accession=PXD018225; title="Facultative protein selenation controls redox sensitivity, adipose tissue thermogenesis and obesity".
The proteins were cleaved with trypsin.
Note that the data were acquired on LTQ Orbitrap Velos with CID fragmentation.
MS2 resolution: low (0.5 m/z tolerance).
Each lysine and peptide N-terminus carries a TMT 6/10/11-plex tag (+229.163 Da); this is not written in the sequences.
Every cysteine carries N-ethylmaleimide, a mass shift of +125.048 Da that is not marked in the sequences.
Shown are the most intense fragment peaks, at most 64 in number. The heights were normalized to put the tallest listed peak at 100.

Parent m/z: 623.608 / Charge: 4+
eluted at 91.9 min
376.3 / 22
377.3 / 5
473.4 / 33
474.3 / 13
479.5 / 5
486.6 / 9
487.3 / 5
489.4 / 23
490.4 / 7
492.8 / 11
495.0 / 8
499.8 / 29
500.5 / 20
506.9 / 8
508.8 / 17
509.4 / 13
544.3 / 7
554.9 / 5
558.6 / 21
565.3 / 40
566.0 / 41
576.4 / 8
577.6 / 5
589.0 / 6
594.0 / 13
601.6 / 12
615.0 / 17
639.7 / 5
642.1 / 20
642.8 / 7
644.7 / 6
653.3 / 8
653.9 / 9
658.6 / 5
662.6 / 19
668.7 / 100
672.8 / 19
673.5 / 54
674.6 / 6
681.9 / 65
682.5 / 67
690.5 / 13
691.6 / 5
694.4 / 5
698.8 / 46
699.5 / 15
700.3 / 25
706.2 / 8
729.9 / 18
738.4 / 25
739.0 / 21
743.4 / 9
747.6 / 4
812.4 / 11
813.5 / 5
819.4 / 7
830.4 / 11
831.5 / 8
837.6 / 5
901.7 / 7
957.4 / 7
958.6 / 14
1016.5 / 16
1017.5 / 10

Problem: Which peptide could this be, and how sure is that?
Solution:
  ADVVESWIGEKENSLK, very high, 99%

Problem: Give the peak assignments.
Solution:
681.9,y8²⁺
565.3,b8²⁺
738.4,y9²⁺
489.4,y2
376.3,y1
1016.5,b7
958.6,b13²⁺
594.0,b9²⁺
690.5,y4
830.4,b6
492.8,y9³⁺
812.4,b6-H2O
1017.5,b7 13C
743.4,b5
576.4,y3
490.4,y2 13C
901.7,b12²⁺
819.4,y5
589.0,y6²⁺
813.5,b6-H2O 13C
691.6,y4 13C
487.3,a3
658.6,b10²⁺
377.3,y1 13C

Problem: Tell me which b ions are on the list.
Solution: b5, b6, b7, b8, b9, b10, b12 and b13.

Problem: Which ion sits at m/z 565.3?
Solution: m/z: 565.3 | Ion: b8²⁺ | Description: the first 8 residues (ADVVESWI), charge 2+